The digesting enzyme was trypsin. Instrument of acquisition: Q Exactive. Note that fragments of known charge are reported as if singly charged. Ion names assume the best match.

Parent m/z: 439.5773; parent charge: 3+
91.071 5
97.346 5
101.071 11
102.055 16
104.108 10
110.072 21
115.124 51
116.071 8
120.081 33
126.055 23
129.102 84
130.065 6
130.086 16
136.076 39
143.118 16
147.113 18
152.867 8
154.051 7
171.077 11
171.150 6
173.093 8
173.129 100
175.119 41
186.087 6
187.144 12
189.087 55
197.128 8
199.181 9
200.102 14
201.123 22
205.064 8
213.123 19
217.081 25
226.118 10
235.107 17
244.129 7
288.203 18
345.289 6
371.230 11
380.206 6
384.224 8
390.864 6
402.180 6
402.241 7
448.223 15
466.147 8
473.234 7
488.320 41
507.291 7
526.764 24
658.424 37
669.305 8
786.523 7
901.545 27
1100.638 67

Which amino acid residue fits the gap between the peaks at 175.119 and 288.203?
The distance between the peaks is 113.084, which fits the residue mass of leucine or isoleucine (L/I), 113.084.

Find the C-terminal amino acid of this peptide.
Arginine [R].

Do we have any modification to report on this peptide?
Modifications to report: none.

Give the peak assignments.
1100.638 = y10, 189.087 = a2, 488.320 = y4, 175.119 = y1, 658.424 = y6, 901.545 = y8, 217.081 = b2, 288.203 = y2, 102.055 = imm. E, 101.071 = imm. Q, 371.230 = int(GISI), 786.523 = y7

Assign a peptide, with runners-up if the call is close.
SEAQDKGISIIR [confident, 99%]